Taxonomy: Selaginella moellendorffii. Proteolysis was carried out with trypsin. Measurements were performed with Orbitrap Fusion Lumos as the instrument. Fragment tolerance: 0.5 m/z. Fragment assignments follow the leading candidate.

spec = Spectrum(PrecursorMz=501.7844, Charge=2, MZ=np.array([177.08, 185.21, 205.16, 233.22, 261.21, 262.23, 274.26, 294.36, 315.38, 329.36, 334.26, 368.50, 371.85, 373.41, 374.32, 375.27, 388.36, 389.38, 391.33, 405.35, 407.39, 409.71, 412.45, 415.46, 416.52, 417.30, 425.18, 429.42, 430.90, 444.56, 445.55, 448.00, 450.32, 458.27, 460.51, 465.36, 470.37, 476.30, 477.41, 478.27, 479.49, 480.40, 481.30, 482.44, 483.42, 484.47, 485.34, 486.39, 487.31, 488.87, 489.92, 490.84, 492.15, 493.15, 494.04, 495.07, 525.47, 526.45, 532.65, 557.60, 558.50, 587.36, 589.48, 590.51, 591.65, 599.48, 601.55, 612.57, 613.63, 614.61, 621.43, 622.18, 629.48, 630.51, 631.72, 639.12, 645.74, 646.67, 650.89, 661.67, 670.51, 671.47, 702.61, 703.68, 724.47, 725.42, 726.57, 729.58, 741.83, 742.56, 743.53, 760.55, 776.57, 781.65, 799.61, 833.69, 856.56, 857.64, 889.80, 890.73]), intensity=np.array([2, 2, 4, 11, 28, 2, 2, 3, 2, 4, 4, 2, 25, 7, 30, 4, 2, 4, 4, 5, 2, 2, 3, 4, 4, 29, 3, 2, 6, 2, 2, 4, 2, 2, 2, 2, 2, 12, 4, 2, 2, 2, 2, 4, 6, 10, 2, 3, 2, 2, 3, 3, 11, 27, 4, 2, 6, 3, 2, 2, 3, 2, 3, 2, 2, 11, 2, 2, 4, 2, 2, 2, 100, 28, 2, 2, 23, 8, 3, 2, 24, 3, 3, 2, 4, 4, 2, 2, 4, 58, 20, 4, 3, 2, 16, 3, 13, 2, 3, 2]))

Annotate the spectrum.
y2 274.26, y5 629.48, y6 742.56, y6^2 371.85, b2 261.21, b3 374.32, b6 729.58, y6-H2O 724.47, a2 233.22, parent-H2O^2 493.15, b3 M+1 375.27, y5 M+1 630.51, y6 M+1 743.53

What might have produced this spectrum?
LFLPEEVR
Probability correct: 0.90

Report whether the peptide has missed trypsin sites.
No.

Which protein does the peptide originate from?
Multiple inositol polyphosphate phosphatase 1 (SELMODRAFT_182070, D8SRG2), residues 265 to 272; the same sequence is also encoded elsewhere (other genes: 1).

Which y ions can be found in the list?
y2, y5 and y6.

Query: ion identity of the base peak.
What appears at m/z 629.48 is y5, namely the last 5 residues (PEEVR), charge 1+.